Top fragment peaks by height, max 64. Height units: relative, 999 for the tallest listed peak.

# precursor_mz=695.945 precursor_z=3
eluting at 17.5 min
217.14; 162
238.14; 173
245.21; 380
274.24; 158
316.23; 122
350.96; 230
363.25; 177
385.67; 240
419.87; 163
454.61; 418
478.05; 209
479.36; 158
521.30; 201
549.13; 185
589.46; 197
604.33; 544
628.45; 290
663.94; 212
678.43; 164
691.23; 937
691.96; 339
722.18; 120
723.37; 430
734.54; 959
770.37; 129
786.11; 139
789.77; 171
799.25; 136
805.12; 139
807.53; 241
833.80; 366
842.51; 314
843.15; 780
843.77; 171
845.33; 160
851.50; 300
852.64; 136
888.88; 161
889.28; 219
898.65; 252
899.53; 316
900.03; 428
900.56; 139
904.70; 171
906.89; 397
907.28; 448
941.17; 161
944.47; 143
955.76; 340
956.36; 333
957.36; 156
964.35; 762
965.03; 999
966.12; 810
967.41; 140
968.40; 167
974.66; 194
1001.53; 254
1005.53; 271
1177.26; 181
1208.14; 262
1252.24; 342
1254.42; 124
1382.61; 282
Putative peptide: SADESESKGTQDEDEDSEK
Confidence: 0.99
Formula: C79H124N22O44
Matched intensity: 25%
Bonds covered: 10 of 18
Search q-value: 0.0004
Observed mass: 2084.813 Da
Residues whose order the peaks leave open: S1-A2, G9-E13, D14-E15, S17-K19
Peak annotations:
363.25	y3+
478.05	y4+
722.18	y6+
1252.24	y11+
691.23	y12++
734.54	y13++
799.25	y14++
842.51	y15++
907.28	y16++
964.35	y17++
805.12	b15++
789.77	y14-H2O++

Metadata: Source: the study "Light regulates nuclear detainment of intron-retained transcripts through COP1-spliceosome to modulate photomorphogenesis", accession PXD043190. The sample under study is from Arabidopsis thaliana. Conditions of this sample: genotype: DCS6 overexpression (YFP tag); treatment: immunoprecipitation bait DCS6 (YFP tag). Enzymatic digestion was performed using trypsin. Instrument used: Orbitrap Fusion. Fragmentation used: HCD. Expect fragment mass errors of up to 0.5 m/z.